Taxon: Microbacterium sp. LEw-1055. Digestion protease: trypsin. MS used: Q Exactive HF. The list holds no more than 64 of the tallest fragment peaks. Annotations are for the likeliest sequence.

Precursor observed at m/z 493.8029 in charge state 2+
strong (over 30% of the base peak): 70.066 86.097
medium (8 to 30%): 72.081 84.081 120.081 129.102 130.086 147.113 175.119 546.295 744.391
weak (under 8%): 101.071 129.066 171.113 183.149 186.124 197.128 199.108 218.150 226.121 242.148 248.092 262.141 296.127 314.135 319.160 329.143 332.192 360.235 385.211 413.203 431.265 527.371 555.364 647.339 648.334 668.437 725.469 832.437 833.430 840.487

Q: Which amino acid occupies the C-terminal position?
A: Lysine (K).

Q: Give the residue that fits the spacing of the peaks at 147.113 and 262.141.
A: The gap is 115.028, which matches aspartate (D), residue mass 115.027.

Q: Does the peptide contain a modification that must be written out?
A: No modification to report.

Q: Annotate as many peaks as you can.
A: imm(L/I) (86.10) | imm(V) (72.08) | y1-H2O (129.10) | imm(K-NH3) (84.08) | y1 (147.11) | y1-NH3 (130.09) | y3 (319.16) | int. IG (171.11) | b5 (555.36) | y2 (262.14) | b8 (840.49) | b6 (668.44) | b7 (725.47)

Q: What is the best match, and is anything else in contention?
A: {"RVLSVIGDK": 0.99}
Probable second peptide in the scan: GALPTDVNAK (2+, m/z 493.27): b2 (129.07) | y2 (218.15) | b3 (242.15) | y3 (332.19) | y6 (647.34) | y7 (744.39)